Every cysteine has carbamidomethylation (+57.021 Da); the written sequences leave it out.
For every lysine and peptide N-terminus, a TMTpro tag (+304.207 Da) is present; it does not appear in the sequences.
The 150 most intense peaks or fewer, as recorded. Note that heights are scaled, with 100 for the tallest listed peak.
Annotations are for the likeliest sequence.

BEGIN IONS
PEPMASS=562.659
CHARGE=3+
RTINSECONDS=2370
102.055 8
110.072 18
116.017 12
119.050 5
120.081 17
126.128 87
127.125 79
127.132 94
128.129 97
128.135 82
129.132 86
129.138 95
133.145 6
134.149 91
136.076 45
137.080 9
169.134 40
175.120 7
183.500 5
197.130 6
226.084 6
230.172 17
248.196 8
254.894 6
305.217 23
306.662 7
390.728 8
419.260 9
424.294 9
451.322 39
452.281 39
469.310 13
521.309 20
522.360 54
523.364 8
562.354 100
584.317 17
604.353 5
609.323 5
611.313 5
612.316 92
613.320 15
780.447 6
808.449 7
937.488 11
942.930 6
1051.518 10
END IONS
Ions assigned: 451.322 [y1]; 522.360 [y2]; 452.281 [b1]; 612.316 [b2]; 808.449 [b4]; 937.488 [b5]; 1051.518 [b6]; 609.323 [y8-17^2+]; 424.294 [a1]; 584.317 [a2]; 780.447 [a4]; 169.134 [internal PV-28]; 197.130 [internal PV]; 102.055 [imm. E]; 120.081 [imm. F]; 305.217 [intact tag]; 126.128 [reporter]; 127.125 [reporter]; 127.132 [reporter]; 128.129 [reporter]; 128.135 [reporter]; 129.132 [reporter]; 129.138 [reporter]; 133.145 [reporter]; 134.149 [reporter]; 523.364 [y2 13C]; 613.320 [b2 13C]
Matches:
1. FCPVENIAK: 99%
Modified residues: only the fixed ones
Elemental formula: C64[13C]14H126N14[15N]4O20S
Theoretical neutral mass: 1684.9468 Da
Share of listed intensity explained: 78%
Bonds covered: 7 of 8
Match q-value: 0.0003
Organism: Mus musculus
Precursor neutral mass: 1684.955 Da
Residues the ladder does not order: P3-V4

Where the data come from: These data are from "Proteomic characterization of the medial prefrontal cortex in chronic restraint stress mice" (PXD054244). Sample: Mus musculus. Cleavage enzyme: trypsin. Acquisition was done on Orbitrap Fusion Lumos.